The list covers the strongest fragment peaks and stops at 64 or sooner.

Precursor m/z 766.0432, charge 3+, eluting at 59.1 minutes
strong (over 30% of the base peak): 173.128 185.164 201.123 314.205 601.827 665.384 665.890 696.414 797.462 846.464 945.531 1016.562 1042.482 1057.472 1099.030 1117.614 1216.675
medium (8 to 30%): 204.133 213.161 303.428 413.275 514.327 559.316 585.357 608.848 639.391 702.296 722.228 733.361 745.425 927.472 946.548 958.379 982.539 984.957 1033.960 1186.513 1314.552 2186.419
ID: VLDDDDREVEQGQTGHLLTR
ID confidence: 0.99
Mods: none | Molecular formula: C94H154N30O37 | Theoretical neutral mass: 2295.1091 Da | Error: -0.6 ppm | Share of listed intensity explained: 33% | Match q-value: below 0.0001 | Protein: 2,3-dihydroxybenzoate-AMP ligase (BATR1942_13810, A0ABN3ZDB6) | Residues: 365-384 | Species: Bacillus atrophaeus | Measured neutral mass: 2295.108 Da | Stretches of unproven order: D5-V9, G12-Q13, H16-R20
Assigned peaks: 185.164: a2+; 213.161: b2+; 639.391: y5+; 696.414: y6+; 797.462: y7+; 927.472: y16++; 982.539: y9+; 984.957: y17++; 1033.960: y18-NH3++; 1042.482: y18++; 1057.472: b9+; 1099.030: y19++; 1186.513: b10+
Another precursor seems to contribute: TVIVTAVTGKNELGK (2+), giving 201.123: b2+; 204.133: y2+; 314.205: b3+; 413.275: b4+; 585.357: b6+; 846.464: y8+; 945.531: y9+; 1117.614: y11+

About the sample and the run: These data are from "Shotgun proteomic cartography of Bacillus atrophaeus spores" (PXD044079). Source organism: Bacillus atrophaeus ATCC 9372. The sample: strain: ATCC 9372; material: spores; extract: SDS-PAGE single band, trypsin digest. Digested with trypsin. What were the spectra measured on? Q Exactive HF.